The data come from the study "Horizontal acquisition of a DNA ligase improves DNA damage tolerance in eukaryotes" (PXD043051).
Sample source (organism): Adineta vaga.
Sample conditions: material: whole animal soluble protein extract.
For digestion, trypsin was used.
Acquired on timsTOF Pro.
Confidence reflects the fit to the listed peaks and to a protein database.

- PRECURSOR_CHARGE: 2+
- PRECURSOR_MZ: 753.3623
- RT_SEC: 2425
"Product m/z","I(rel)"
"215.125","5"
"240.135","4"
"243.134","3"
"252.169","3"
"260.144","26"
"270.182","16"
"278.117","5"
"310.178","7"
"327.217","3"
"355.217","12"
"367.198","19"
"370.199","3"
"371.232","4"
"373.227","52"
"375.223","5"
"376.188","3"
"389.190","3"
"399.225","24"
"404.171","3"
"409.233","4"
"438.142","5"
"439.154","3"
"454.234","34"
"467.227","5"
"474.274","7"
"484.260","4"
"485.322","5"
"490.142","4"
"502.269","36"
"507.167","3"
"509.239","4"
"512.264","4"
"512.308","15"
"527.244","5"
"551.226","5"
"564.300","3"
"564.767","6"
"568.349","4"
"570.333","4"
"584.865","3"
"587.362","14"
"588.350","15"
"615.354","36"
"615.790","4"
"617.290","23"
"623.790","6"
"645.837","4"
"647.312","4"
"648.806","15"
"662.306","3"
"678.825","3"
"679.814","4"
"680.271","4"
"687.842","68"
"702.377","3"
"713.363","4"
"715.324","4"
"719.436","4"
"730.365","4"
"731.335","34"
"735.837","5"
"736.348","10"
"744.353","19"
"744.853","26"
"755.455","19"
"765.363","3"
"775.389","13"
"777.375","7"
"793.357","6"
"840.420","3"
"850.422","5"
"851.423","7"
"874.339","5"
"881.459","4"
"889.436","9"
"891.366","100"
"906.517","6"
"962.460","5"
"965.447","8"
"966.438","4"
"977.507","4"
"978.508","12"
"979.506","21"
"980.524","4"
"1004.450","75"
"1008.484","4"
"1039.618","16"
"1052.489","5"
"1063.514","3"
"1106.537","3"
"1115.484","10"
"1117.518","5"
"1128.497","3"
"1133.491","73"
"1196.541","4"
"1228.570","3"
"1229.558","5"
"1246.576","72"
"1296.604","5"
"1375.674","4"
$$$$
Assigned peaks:
y7: 891.366
y8: 1004.450
y9: 1133.491
y10: 1246.576
y11^2+: 687.842
b3: 373.227
b5: 615.354
b4: 502.269
y4: 454.234
y6: 731.335
precursor-NH3^2+: 744.853
b2: 260.144
y5: 617.290
precursor-H2O^2+: 744.353
y3: 367.198
a5: 587.362
b6: 775.389
b3-H2O: 355.217
y9-H2O: 1115.484
b7: 889.436
y2: 310.178
a4: 474.274
y10^2+: 623.790
y7-NH3: 874.339
internal IC(cam)NY: 551.226
y10-NH3: 1229.558
b8: 1052.489
internal C(cam)NY: 438.142
b10: 1196.541
b4-H2O: 484.260
internal LE: 243.134
y10-H2O: 1228.570
First choice: MKLEIC(cam)NYSGYK - 0.99
Molecular formula: C66H104N16O20S2
Explained intensity: 67%
Neutral mass: 1504.710 Da
Order taken from the database: Y11-K12